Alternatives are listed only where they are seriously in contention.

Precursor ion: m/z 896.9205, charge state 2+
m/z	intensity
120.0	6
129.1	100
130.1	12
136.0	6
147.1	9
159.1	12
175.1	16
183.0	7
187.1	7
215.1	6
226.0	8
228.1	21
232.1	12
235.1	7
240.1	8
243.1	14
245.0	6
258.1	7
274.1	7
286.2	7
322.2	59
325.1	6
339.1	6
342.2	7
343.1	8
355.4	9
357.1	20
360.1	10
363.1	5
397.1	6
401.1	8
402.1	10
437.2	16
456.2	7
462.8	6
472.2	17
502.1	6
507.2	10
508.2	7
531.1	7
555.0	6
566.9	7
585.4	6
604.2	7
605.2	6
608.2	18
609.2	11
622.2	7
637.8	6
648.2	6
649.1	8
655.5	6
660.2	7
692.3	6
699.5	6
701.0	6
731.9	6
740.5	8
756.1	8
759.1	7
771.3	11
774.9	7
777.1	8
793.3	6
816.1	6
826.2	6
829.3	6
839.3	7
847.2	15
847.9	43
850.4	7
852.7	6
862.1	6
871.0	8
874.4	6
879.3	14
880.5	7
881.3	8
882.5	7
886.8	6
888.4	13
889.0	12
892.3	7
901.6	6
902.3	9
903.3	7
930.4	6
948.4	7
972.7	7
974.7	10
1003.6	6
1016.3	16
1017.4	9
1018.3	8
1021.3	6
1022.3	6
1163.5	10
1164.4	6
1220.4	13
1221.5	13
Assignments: y1 +R at 175.1, y2 +G at 232.1, y3 +Q at 360.1, y4 +F at 507.2, y5 +T at 608.2, y6 +Y at 771.3, y7 +M at 902.3, y8 +N at 1016.3, y9 +F at 1163.5, y10 +G at 1220.4, y14^2 at 847.9, b2 +VK at 228.1, b3 +E at 357.1, b4 +D at 472.2, y2-NH3 at 215.1, y3-H2O at 342.2, y3-NH3 at 343.1, b3-H2O at 339.1, immonium F at 120.0, immonium Y at 136.0, y8 M+1 at 1017.4, y9 M+1 at 1164.4
Leading candidate: VKEDTGFNMYTFQGR, secure
Modifications: none | Molecular formula: C79H117N21O25S | Precursor error: +0.8 ppm | Explained intensity: 28% | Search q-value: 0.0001 | Source protein: Eukaryotic translation initiation factor 3 subunit B (eIF3b, Q0E940) | Position in protein: 556-570 | Species: Drosophila melanogaster | Residues whose order the peaks leave open: none

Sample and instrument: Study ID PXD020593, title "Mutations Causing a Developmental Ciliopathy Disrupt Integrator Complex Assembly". Organisms in this study: Drosophila melanogaster and Homo sapiens. Sample conditions: strain: S2. The digest was prepared with trypsin. Instrument used: Orbitrap Fusion. Fragment m/z values are accurate only to about 0.5.